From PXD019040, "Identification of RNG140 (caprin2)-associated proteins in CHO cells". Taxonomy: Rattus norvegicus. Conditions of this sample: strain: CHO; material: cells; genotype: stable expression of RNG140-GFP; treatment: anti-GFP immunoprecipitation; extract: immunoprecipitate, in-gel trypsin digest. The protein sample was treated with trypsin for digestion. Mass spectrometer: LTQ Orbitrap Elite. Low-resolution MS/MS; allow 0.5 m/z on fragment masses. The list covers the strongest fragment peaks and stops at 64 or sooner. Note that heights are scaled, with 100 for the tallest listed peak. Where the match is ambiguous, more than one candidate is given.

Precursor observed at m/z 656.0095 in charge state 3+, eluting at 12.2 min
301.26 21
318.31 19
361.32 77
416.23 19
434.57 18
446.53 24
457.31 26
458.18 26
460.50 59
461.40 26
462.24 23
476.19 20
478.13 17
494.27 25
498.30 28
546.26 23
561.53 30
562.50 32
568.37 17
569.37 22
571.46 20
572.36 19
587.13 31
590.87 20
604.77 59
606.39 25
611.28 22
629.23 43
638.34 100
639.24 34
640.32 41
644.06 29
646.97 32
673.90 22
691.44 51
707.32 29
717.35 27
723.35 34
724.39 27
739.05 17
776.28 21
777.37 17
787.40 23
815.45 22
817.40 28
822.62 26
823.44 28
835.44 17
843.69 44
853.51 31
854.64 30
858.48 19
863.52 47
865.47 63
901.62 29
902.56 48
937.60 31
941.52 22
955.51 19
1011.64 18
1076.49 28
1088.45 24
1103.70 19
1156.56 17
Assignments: 638.34 y12++, 361.32 y3, 460.50 y4, 691.44 b6, 863.52 b8, 561.53 y5, 901.62 y8, 457.31 b4, 787.40 y7, 476.19 b9++, 1103.70 y10
Leading candidate: KSQIFSTASDNQ[Deamidated]PTVTIK
ID confidence: 55%
Runners-up: KSQIFSTASDN[Deamidated]QPTVTIK, probability 40%
Protein's organism: Rattus norvegicus